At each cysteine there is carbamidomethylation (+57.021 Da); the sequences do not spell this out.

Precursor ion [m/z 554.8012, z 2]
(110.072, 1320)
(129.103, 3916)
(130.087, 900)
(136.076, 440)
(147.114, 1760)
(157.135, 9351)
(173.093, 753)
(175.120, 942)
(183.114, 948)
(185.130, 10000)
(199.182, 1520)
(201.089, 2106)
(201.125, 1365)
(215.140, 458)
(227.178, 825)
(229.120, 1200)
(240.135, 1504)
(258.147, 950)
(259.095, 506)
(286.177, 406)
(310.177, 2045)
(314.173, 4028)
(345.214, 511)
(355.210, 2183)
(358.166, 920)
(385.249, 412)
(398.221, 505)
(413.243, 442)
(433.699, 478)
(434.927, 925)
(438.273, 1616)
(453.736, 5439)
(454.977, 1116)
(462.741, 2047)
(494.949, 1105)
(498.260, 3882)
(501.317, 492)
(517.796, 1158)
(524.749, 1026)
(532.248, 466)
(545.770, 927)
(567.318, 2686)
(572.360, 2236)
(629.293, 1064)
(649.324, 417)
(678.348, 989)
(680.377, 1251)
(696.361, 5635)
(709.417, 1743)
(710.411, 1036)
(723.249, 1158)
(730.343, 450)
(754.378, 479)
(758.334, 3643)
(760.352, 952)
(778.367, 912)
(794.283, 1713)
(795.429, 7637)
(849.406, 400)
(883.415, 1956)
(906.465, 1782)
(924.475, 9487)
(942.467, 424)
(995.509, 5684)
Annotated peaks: 129.103 y1-H2O, 130.087 y1-NH3, 136.076 immonium Y, 147.114 y1, 157.135 a2, 173.093 int. AE-CO, 185.130 b2, 201.089 int. AE, 201.125 int. EV-CO, 229.120 int. EV, 240.135 int. EK-H2O, 258.147 int. EK, 259.095 int. EE, 286.177 a3, 310.177 y2, 314.173 b3, 358.166 int. EVE, 385.249 a4, 398.221 y6++, 413.243 b4, 438.273 y3, 453.736 y7-H2O++, 462.741 y7++, 498.260 y8++, 567.318 y4, 678.348 y5-H2O, 696.361 y5, 795.429 y6, 906.465 y7-H2O, 924.475 y7, 995.509 y8
Top candidate: LAEVEEKYK - 99%
Elemental formula: C50H81N11O17; Calculated mass: 1107.5812 Da; Protein's organism: Homo sapiens; Precursor neutral mass: 1107.588 Da

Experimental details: Taxonomy: Homo sapiens. Fragmentation was carried out by HCD.